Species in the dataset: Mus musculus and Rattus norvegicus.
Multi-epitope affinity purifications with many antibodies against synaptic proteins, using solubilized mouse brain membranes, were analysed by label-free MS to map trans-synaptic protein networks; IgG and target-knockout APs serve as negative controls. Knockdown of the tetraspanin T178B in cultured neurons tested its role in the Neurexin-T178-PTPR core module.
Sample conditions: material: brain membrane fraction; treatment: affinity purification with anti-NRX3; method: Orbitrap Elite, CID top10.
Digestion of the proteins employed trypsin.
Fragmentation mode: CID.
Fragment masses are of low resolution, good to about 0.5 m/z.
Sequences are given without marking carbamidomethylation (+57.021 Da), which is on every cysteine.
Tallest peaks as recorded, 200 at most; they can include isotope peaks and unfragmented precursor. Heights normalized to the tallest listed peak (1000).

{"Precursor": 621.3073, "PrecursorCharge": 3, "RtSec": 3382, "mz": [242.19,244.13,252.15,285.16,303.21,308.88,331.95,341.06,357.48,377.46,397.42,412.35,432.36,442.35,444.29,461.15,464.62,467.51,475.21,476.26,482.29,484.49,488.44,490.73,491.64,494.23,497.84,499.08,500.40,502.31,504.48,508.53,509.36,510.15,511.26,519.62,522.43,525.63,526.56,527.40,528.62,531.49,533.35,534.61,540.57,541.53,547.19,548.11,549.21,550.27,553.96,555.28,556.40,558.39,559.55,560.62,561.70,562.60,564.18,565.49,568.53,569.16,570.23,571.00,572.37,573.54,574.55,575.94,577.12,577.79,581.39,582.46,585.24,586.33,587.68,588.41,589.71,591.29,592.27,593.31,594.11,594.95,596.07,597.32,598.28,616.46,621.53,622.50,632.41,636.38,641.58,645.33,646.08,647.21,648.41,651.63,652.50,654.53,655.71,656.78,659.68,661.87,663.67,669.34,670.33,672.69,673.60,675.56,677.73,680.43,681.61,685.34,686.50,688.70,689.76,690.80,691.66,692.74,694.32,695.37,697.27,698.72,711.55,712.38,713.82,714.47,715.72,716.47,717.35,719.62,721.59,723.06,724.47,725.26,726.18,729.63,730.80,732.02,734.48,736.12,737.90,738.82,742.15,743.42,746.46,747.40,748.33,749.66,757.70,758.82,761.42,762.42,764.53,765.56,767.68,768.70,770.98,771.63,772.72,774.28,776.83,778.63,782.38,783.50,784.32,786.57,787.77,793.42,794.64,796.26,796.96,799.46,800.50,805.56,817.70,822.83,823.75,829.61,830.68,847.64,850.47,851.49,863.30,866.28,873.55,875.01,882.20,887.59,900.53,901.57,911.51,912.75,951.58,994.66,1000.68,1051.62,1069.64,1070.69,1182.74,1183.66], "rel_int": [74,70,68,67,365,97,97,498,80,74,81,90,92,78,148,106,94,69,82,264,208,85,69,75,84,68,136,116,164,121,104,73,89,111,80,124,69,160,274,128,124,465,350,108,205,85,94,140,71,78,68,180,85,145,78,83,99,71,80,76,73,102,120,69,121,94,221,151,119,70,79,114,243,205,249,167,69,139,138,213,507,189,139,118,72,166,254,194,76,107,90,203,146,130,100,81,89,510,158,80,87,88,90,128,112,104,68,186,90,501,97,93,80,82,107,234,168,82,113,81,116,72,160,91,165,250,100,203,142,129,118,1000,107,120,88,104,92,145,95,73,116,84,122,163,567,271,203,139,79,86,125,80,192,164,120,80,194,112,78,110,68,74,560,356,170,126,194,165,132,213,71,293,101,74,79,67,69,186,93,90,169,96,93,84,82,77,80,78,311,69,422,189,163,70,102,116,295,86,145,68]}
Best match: (fo)-LEFHNIETGIM(ox)TEKR 0.85
PTMs: formylation on the N-terminus and oxidation on M11
Molecular formula: C80H128N22O27S
Order not shown by the fragments: L1-E2, K14-R15
Interpreted peaks: y2 = 303.21, y3 = 432.36, y4 = 533.35, y5 = 680.43, y5++ = 341.06, y6 = 793.42, y7 = 850.47, y8 = 951.58, y11++ = 654.53, y12++ = 723.06, y13+++ = 531.49, b4 = 555.28, b5 = 669.34, b6 = 782.38, b7 = 911.51, b9 = 1069.64, b10 = 1182.74, b4 iso1 = 556.40, y5 iso1 = 681.61, b6 iso1 = 783.50, y7 iso1 = 851.49, b9 iso1 = 1070.69, b10 iso1 = 1183.66